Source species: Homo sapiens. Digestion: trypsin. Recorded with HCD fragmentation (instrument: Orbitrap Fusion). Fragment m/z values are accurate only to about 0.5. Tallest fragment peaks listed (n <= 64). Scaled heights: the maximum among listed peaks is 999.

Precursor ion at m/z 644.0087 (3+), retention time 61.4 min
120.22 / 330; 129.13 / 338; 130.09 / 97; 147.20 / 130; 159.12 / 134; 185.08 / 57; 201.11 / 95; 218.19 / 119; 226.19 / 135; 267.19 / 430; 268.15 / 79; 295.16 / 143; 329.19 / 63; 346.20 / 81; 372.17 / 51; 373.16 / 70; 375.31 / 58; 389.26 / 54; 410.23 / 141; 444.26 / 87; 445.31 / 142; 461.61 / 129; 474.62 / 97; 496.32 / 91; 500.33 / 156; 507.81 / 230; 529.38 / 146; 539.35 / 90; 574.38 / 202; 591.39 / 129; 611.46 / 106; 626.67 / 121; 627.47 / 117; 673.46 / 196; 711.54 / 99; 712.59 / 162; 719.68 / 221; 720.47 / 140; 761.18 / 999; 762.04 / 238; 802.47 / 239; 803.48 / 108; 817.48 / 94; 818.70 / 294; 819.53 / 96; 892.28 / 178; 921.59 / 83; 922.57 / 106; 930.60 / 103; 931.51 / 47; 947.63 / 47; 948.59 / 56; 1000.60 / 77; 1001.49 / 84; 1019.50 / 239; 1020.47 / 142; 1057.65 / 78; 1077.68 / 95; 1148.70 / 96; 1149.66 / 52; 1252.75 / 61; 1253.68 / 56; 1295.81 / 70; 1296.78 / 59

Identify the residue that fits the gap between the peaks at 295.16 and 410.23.
That is a gap of 115.07, so it matches aspartate (D) (residue mass 115.03).

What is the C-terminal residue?
K, that is, lysine.

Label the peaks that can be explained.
[(761.18, "y13^2"), (267.19, "a2"), (129.13, "y1-18"), (120.22, "Imm-F"), (818.70, "y14^2"), (802.47, "y7"), (507.81, "y13^3"), (574.38, "y5"), (673.46, "y6"), (892.28, "y15^2 or b15^2"), (712.59, "y12^2"), (295.16, "b2"), (445.31, "y4"), (410.23, "b3"), (147.20, "y1"), (218.19, "y2"), (803.48, "y7 13C"), (930.60, "y8"), (1148.70, "y10"), (201.11, "y2-17"), (1077.68, "y9"), (496.32, "b12^3"), (539.35, "y9^2"), (346.20, "y3"), (1000.60, "b8"), (1295.81, "y11"), (329.19, "y3-17"), (1296.78, "y11 13C"), (1149.66, "y10 13C"), (931.51, "y8 13C")]

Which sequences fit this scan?
  FFDPKFAFKEVEVQAK (prob. 99%)